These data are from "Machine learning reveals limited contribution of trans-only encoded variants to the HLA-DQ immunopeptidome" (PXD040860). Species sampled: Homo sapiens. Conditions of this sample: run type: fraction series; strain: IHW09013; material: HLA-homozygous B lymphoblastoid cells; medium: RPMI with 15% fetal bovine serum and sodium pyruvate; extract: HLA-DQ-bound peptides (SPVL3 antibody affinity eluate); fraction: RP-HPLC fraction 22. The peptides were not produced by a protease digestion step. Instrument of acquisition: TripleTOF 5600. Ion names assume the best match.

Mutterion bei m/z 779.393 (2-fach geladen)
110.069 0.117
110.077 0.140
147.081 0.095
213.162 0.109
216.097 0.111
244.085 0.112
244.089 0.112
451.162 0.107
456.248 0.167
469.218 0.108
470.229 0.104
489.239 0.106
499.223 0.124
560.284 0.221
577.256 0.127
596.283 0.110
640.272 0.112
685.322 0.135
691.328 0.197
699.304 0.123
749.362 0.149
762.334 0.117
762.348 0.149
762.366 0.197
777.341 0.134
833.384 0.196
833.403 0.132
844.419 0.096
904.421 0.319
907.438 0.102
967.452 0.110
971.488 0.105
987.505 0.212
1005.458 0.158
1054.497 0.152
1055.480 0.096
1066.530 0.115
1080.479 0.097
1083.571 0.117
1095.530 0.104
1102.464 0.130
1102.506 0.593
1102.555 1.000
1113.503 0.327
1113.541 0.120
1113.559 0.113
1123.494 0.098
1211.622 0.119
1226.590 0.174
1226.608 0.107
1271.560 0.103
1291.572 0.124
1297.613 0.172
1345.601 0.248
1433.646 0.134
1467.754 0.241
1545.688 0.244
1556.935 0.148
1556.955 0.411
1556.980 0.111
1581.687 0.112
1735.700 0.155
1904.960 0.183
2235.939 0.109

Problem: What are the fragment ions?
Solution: y4 = 489.239, y5 +A = 560.284, y6 +M = 691.328, y7 +A = 762.366, y8 +A = 833.403, y9 +A = 904.421, y11 +PT = 1102.555, y13 +NE = 1345.601, b2 +VI = 213.162, b4 +NE = 456.248, y10-H2O = 987.505, immonium H = 110.069

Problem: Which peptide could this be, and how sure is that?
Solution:
  VINEPTAAAMAYGLH, 99%

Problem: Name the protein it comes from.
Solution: Heat shock 70 kDa protein 13 (HSPA13, P48723), residues 200 to 214.

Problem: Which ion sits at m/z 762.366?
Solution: m/z 762.366 is assigned as y7, that is, the last 7 residues (AMAYGLH), charge 1+.